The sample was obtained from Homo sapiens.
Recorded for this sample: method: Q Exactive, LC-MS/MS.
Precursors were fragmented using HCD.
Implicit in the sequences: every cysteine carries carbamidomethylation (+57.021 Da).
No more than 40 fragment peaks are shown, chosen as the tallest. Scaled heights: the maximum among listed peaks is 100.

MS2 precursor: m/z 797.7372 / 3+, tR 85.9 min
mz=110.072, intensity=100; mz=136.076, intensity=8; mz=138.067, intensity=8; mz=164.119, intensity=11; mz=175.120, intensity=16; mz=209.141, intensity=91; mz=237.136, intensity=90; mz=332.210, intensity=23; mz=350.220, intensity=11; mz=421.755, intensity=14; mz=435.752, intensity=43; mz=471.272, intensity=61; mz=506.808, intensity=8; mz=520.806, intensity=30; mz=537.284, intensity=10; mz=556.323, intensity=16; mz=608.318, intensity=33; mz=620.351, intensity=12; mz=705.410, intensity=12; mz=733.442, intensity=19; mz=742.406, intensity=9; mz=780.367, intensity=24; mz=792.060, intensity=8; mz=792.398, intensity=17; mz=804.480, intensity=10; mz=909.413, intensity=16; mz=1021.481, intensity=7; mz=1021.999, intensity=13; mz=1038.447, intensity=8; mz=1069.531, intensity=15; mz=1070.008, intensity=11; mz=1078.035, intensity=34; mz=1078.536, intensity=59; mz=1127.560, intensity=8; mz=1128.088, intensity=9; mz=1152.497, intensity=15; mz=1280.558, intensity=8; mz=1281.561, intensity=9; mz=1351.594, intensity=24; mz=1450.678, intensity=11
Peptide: HVLGLVNHAVAQNEEGDAAYQR
Estimated confidence: confident, 99%
Calculated mass: 2390.1727 Da | Share of listed intensity explained: 87% | Order taken from the database: G4-N7, G16-D17, A19-Q21
Peaks accounted for:
110.07	immonium H
136.08	immonium Y
175.12	y1
209.14	a2
237.14	b2
332.21	b3-H2O
350.22	b3
435.75	b8++
471.27	b9++
520.81	b10++
537.28	y4
556.32	b11++
608.32	y5
620.35	b12++
733.44	b7
780.37	y7
792.06	precursor-NH3+++
792.40	precursor-NH3+++ iso1
909.41	y8
1038.45	y9
1069.53	y20-NH3++
1078.04	y20++
1078.54	y20++ iso1
1127.56	y21++
1152.50	y10
1280.56	y11
1281.56	y11 iso1
1351.59	y12